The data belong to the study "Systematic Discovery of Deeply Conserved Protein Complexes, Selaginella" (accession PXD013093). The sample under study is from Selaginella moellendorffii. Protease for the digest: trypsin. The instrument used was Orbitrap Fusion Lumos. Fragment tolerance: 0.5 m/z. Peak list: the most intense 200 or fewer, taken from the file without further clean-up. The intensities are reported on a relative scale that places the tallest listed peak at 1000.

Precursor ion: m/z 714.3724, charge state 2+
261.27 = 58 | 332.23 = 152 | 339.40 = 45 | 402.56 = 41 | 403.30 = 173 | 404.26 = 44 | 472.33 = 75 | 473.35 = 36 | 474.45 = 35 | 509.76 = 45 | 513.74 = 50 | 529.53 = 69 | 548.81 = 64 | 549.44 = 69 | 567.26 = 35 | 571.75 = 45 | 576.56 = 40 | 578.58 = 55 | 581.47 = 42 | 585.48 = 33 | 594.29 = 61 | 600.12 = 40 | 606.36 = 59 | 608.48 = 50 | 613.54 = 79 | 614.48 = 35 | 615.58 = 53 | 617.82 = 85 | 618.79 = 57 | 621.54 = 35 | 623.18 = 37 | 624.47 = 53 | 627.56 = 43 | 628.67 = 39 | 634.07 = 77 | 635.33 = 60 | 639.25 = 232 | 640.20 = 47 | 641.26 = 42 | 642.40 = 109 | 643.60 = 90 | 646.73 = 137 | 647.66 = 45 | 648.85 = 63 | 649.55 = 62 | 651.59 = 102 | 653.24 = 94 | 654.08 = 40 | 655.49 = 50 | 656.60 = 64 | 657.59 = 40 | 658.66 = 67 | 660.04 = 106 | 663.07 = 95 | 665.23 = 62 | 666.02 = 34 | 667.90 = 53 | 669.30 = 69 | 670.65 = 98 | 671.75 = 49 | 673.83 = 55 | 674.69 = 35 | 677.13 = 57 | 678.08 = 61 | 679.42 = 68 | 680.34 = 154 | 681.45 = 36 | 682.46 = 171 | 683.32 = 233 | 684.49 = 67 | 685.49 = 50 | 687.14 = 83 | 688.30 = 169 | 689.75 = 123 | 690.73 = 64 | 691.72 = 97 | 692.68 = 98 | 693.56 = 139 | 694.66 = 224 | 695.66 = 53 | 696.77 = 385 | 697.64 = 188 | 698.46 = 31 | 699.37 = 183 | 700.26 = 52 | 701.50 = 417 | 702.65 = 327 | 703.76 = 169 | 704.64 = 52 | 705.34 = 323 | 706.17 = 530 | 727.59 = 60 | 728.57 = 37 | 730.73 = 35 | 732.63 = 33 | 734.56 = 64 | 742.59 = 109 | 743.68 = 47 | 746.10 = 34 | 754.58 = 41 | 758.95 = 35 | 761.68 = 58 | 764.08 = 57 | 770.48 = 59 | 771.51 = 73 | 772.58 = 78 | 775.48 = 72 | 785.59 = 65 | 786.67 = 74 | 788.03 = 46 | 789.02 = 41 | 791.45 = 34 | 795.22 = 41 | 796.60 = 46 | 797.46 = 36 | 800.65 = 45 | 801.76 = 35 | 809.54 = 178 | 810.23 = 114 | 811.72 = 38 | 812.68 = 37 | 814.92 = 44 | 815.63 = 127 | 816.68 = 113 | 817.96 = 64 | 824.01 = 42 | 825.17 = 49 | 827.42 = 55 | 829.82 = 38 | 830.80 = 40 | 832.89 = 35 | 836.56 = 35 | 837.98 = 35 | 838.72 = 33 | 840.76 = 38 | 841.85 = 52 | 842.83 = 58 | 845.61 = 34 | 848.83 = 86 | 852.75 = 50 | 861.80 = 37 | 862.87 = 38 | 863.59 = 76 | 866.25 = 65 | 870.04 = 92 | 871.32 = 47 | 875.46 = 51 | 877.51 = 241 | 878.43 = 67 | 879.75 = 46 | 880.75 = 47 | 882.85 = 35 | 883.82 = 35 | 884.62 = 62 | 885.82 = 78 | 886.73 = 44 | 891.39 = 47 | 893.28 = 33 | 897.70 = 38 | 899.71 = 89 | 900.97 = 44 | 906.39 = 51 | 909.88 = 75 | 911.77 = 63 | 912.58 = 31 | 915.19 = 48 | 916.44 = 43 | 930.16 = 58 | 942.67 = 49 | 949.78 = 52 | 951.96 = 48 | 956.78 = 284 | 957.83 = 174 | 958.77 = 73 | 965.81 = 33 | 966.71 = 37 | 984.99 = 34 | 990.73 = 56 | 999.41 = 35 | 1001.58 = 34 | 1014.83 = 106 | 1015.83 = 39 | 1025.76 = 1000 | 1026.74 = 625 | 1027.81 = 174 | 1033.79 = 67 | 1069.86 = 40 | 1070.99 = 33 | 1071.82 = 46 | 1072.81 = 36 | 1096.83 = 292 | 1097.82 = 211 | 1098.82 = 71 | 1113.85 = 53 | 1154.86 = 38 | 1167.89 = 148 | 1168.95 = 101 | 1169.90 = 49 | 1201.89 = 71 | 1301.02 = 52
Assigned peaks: 1025.76 is y9; 701.50 is y6; 705.34 is prec-H2O^2; 1096.83 is y10; 1097.82 is y10 isotope; 403.30 is b4; 332.23 is b3; 1167.89 is y11; 815.63 is y7; 1168.95 is y11 isotope; 613.54 is b6; 727.59 is b7; 261.27 is b2; 404.26 is b4 isotope; 728.57 is b7 isotope; 614.48 is b6 isotope
Top candidate: M[Oxidation]LAAPINPSDINR, fairly high
Modified residues: oxidation on M1
Theoretical neutral mass: 1426.7238 Da
Mass error: +4.5 ppm
Intensity explained: 19%
Observed mass: 1426.730 Da
Order not fixed by the main ion series: M1-L2, P5-I6, P8-R13